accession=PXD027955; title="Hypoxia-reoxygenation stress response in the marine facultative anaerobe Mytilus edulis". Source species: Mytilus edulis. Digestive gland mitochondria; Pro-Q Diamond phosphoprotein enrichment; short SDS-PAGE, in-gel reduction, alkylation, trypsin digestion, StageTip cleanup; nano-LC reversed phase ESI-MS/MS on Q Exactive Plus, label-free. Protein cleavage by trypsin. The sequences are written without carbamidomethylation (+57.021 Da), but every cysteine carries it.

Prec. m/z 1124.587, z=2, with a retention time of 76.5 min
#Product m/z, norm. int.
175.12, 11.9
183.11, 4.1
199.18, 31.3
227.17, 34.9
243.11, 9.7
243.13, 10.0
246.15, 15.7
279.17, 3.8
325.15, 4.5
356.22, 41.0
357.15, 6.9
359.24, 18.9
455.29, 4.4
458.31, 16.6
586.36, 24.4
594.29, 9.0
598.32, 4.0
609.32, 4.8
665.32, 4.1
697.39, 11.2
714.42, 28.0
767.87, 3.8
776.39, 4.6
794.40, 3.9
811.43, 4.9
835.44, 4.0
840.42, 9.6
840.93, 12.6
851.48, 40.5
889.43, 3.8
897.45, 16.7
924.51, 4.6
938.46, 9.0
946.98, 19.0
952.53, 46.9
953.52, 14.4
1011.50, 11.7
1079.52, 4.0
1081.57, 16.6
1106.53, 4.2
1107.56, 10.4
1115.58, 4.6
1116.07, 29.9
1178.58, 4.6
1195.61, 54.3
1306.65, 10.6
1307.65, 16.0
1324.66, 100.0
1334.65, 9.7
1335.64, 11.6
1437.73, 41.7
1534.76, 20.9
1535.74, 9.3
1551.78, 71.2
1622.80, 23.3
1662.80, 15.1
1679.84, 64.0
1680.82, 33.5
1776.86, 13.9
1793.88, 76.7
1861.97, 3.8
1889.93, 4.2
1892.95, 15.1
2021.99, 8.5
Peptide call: ILEVNGANIENETHQQVIAR - 0.99
Modified residues: none
Elemental formula: C95H158N30O33
Theoretical neutral mass: 2247.1608 Da
Share of listed intensity explained: 87%
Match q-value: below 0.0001
Protein match: SLC9A3R1 (MEDL_3036, A0A8S3PUB7)
Species: Mytilus edulis
Neutral mass: 2247.159 Da
Residues whose order the peaks leave open: G6-A7
Explained peaks: 175.12: y1, 199.18: a2, 227.17: b2, 243.11: int. NGA, 243.13: int. LE, 246.15: y2, 356.22: b3, 357.15: int. NGAN, 359.24: y3, 455.29: b4, 458.31: y4, 586.36: y5, 598.32: y10++, 609.32: b6-NH3, 697.39: b7, 714.42: y6, 767.87: b14++, 776.39: y13++, 794.40: b8-NH3, 811.43: b8, 840.42: y15++, 840.93: y15++ isotope, 851.48: y7, 897.45: y16++, 924.51: b9, 938.46: y17-NH3++, 946.98: y17++, 952.53: y8, 1011.50: y18++, 1081.57: y9, 1115.58: p-H2O++, 1116.07: p-NH3++, 1178.58: y10-NH3, 1195.61: y10, 1306.65: y11-H2O, 1307.65: y11-H2O isotope, 1324.66: y11, 1437.73: y12, 1534.76: b14, 1551.78: y13, 1662.80: b15, 1679.84: y15, 1776.86: y16-NH3, 1793.88: y16, 1889.93: b17, 1892.95: y17, 2021.99: y18